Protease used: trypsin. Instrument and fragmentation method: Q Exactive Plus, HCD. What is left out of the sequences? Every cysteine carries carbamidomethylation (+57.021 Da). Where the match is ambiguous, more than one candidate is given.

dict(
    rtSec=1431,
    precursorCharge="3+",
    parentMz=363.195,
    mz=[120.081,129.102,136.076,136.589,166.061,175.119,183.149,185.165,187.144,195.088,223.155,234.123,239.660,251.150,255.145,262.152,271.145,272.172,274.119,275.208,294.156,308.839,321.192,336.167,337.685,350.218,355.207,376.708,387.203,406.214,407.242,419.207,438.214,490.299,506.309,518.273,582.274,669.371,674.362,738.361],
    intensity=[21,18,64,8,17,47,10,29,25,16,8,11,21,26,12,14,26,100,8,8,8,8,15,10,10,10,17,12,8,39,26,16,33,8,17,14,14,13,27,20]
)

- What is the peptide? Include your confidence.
  VIHGVYM[Oxidation]PR [99%]

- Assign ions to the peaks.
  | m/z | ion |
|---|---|
| 175.119 | y1 |
| 272.172 | y2 |
| 136.589 | y2(2+) |
| 419.207 | y3 |
| 582.274 | y4 |
| 738.361 | y6 |
| 438.214 | y7(2+) |
| 350.218 | b3 |
| 407.242 | b4 |
| 506.309 | b5 |
| 669.371 | b6 |
| 255.145 | y2-NH3 |
| 355.207 | y3-CH4SO |
| 518.273 | y4-CH4SO |
| 674.362 | y6-CH4SO |
| 406.214 | y7-CH4SO(2+) |
| 185.165 | a2 |
| 195.088 | internal HG |
| 223.155 | internal IH-CO |
| 251.150 | internal IH |
| 294.156 | internal HGV |
| 136.076 | immonium Y |

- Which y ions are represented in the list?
  y1, y2, y3, y4, y6 and y7.